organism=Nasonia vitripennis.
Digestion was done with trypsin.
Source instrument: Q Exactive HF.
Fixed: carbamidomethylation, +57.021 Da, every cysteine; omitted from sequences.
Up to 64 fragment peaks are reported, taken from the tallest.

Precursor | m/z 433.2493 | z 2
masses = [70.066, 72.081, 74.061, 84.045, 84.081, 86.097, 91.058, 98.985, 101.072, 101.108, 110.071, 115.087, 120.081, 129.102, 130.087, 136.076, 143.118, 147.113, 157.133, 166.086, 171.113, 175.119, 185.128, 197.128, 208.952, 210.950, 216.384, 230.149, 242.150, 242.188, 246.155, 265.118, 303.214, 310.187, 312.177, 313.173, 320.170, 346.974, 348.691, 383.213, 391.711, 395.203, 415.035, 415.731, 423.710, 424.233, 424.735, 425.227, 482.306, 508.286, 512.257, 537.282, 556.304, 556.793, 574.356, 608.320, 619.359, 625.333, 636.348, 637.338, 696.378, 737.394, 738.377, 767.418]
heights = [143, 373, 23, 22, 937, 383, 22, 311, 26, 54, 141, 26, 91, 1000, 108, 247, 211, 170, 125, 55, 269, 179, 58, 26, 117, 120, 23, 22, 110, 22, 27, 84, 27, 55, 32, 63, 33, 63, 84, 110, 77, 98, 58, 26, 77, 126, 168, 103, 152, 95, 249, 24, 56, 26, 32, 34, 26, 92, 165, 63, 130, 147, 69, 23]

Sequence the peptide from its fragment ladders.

For precursor m/z 433.2493 and charge 2+: neutral mass 864.484 Da.

y fragments, read from the C-terminus, starting with one water and one proton (19.018):
y1 175.119: +156.101 = R
y3 395.203: +220.084 = possibly G + Y (order not shown)
y4 508.286: +113.083 = L/I
y5 636.348: +128.062 = Q
y6 737.394: +101.046 = T
Interval from the last y ion to the full peptide (MH+): 128.10 = K

Partial sequence: KTQL[220.084]R. I and L are not distinguished.

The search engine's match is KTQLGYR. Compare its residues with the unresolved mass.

- GY: calculated 220.085, observed 220.084
Calculated mass 864.482 Da; observed 864.484 Da.

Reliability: high, 99%
Peak assignments: 74.061 [immonium T] | 84.045 [immonium Q-NH3] | 84.081 [immonium K-NH3] | 86.097 [immonium L/I] | 101.072 [immonium Q] | 101.108 [a1] | 136.076 [immonium Y] | 175.119 [y1] | 230.149 [b2] | 320.170 [y2-H2O] | 395.203 [y3] | 424.735 [parent-NH3++] | 508.286 [y4] | 636.348 [y5] | 737.394 [y6]